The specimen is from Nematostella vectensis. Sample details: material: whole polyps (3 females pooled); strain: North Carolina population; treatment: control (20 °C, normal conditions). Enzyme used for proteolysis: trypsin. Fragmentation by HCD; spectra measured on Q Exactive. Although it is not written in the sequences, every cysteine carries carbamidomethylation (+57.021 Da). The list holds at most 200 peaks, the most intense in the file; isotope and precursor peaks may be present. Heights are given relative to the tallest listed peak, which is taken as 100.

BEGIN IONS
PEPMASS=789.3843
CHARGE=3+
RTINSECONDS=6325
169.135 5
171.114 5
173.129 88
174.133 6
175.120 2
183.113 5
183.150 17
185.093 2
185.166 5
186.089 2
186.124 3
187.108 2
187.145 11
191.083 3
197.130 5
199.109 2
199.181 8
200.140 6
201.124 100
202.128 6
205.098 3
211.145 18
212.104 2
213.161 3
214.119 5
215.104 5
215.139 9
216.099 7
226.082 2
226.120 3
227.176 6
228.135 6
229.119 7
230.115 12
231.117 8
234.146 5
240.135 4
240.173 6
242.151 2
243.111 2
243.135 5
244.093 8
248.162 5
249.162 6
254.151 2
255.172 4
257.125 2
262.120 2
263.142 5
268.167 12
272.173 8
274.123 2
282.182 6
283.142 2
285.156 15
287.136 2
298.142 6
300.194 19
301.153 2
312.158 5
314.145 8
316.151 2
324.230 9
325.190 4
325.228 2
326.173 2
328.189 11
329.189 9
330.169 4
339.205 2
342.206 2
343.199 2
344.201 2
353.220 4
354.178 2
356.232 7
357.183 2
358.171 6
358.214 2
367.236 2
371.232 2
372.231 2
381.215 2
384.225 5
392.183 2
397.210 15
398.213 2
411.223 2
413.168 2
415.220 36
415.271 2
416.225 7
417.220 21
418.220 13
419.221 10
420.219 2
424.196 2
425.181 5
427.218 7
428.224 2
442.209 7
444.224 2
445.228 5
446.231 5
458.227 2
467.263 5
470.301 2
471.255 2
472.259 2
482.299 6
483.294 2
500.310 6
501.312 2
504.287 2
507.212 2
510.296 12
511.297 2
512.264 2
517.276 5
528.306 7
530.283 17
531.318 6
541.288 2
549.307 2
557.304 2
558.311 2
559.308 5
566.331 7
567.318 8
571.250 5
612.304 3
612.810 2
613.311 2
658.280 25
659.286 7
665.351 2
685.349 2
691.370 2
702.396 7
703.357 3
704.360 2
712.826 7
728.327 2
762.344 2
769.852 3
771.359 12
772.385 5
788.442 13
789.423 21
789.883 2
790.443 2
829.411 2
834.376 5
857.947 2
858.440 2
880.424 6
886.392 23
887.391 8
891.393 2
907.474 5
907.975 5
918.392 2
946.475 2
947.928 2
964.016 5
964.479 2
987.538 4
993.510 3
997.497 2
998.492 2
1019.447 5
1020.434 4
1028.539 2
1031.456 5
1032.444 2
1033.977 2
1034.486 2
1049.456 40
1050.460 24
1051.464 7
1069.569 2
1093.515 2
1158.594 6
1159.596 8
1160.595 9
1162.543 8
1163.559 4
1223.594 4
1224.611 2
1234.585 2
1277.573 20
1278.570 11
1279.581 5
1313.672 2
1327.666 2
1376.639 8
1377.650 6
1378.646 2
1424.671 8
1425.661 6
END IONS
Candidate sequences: {"TVVATNIENPSFEHVSEMFSK": "fairly high, 90%"}
Chemical formula: C104H160N26O35S; Monoisotopic mass: 2365.1260 Da; Explained intensity: 22%; Backbone bonds with an ion: 11 of 20; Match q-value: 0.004; Taxon: Nematostella vectensis
Identified fragments:
- 234.146: y2+
- 381.215: y3+
- 728.327: y6+
- 1093.515: y9+
- 1424.671: y12+
- 712.826: y12++
- 769.852: y13++
- 834.376: y14++
- 947.928: y16++
- 1033.977: y18++
- 201.124: b2+
- 300.194: b3+
- 371.232: b4+
- 183.113: b2-H2O+
- 282.182: b3-H2O+
- 353.220: b4-H2O+
- 173.129: a2+
- 287.136: internal ATN
- 298.142: internal VSE-H2O
- 316.151: internal VSE
- 458.227: internal TNIE
- 174.133: a2+ isotope
- 202.128: b2+ isotope
- 1034.486: y18++ isotope